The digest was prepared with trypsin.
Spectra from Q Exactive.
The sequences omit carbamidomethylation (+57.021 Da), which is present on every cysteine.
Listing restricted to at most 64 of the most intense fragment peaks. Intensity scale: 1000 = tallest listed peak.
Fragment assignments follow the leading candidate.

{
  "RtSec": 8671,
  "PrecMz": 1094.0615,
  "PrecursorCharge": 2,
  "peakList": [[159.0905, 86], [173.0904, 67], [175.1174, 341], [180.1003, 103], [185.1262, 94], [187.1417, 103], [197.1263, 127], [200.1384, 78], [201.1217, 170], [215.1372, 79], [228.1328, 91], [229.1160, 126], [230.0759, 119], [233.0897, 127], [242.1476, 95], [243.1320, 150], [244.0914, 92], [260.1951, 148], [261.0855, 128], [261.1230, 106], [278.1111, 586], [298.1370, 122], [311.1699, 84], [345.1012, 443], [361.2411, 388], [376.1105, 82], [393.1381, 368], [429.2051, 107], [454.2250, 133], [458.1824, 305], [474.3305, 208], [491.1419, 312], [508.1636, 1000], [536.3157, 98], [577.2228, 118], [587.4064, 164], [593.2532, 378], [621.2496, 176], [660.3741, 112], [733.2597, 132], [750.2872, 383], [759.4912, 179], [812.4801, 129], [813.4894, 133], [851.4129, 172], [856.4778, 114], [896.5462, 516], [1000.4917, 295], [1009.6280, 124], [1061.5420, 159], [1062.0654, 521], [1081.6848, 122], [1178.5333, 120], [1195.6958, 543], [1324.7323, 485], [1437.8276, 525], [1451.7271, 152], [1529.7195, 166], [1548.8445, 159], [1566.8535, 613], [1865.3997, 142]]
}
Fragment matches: 508.1636 b(4), 1566.8535 y(14), 278.1111 b(2), 1195.6958 y(11), 1437.8276 y(13), 896.5462 y(8), 1324.7323 y(12), 345.1012 internal NDD, 361.2411 y(3), 750.2872 b(6), 593.2532 a(5), 393.1381 b(3), 491.1419 b(4)-NH3, 458.1824 internal NDDI, 474.3305 y(4), 759.4912 y(7), 621.2496 b(5), 201.1217 internal DI-CO, 587.4064 y(5), 1548.8445 y(14)-H2O, 243.1320 internal IE, 260.1951 y(2), 733.2597 b(6)-NH3, 261.0855 b(2)-NH3, 197.1263 internal LT-H2O, 229.1160 internal DI, 1009.6280 y(9), 230.0759 internal ND, 187.1417 internal LT-CO, 185.1262 internal AI, 376.1105 b(3)-NH3, 215.1372 internal LT, 173.0904 internal TA
Possible sequences:
1) YNDDIELEDAIHTAILTLK, probability 0.99
Calculated mass: 2186.1107 Da; Bonds covered: 14 of 18; Neutral mass: 2186.108 Da; Residues the ladder does not order: Y1-N2, D9-A10, T13-A14, L18-K19